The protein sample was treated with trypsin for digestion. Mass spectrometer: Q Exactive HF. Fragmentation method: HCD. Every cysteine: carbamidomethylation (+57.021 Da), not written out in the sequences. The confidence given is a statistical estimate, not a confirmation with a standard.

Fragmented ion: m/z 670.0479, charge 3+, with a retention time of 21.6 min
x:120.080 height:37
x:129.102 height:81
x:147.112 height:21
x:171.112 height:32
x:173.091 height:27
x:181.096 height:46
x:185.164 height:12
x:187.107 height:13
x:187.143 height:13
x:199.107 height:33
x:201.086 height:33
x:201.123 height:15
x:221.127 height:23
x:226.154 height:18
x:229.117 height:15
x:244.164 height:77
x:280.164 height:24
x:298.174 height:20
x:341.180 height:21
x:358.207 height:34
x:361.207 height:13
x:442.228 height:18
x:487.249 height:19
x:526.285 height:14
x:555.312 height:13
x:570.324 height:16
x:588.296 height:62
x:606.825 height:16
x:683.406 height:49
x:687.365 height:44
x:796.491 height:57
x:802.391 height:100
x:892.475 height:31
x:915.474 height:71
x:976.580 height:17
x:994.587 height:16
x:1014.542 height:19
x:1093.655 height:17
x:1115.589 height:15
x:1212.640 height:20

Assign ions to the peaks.
y1	147.112
y2	244.164
y3	358.207
y4	487.249
y5	588.296
y6	687.365
y7	802.391
y8	915.474
y9	1014.542
y10	1115.589
y11	1212.640
y11++	606.825
b6	570.324
b7	683.406
b8	796.491
b10	994.587
b11	1093.655
y1-H2O	129.102
y2-H2O	226.154
y3-NH3	341.180
b4-NH3++	199.107
b10-H2O	976.580
internal GL	171.112
internal TV	201.123
internal LD	229.117
internal PTV-H2O	280.164
internal PTV	298.174
internal PTVLD	526.285

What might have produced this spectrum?
LKDGVGLLPTVLDVTENPK, 99%

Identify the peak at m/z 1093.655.
m/z 1093.655 is assigned as b11, that is, the first 11 residues (LKDGVGLLPTV), charge 1+.

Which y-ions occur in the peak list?
y1, y2, y3, y4, y5, y6, y7, y8, y9, y10 and y11.

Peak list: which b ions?
b6, b7, b8, b10 and b11.

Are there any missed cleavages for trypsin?
Yes; the enzyme missed 1, after K2.